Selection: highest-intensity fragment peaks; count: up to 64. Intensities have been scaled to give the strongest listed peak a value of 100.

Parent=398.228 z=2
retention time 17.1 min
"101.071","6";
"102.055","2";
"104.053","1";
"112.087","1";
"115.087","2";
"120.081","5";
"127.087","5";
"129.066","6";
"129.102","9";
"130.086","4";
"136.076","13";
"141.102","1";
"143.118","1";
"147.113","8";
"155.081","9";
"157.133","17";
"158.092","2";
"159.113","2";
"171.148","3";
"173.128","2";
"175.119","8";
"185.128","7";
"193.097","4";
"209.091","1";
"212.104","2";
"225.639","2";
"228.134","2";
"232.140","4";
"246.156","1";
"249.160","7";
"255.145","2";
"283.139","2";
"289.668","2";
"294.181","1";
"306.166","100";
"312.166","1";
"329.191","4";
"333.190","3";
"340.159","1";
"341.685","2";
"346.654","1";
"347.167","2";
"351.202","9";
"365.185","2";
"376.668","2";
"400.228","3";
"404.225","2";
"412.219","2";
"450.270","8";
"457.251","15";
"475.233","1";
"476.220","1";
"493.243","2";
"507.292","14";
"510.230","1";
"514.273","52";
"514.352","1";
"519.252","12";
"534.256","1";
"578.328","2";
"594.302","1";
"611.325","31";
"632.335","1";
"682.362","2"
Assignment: LAPGGAGPR
Confidence: 99%
Formula: C34H58N12O10; Theoretical neutral mass: 794.4399 Da; Share of listed intensity explained: 66%; Bonds covered: 7 of 8; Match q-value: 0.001; Organism: Marchantia polymorpha; Precursor neutral mass: 794.441 Da; Order taken from the database: G7-P8
Interpreted peaks:
175.119,y1
329.191,y3
400.228,y4
457.251,y5
514.273,y6
611.325,y7
306.166,y7++
682.362,y8
341.685,y8++
185.128,b2
158.092,y1-NH3
255.145,y2-NH3
312.166,y3-NH3
594.302,y7-NH3
157.133,a2
101.071,int. GA-CO
127.087,int. PG-CO
129.066,int. GA
155.081,int. PG
212.104,int. PGG
283.139,int. APGG
340.159,int. PGGAG
112.087,immonium R-NH3

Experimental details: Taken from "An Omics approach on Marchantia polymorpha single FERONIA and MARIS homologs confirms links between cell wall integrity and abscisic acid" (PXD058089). Source species: Marchantia polymorpha. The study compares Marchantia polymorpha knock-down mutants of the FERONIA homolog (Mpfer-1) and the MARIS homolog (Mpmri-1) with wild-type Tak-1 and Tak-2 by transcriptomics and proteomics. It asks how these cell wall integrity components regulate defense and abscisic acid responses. Recorded for this sample: run type: fraction series; material: thallus with rhizoids; pooled conditions: Tak-1, Tak-2, Mpfer-1, Mpmri-1; extract: strong cation exchange fractionation; fraction: SCX fraction 6. The protease used was trypsin. Acquired on Q Exactive Plus with HCD.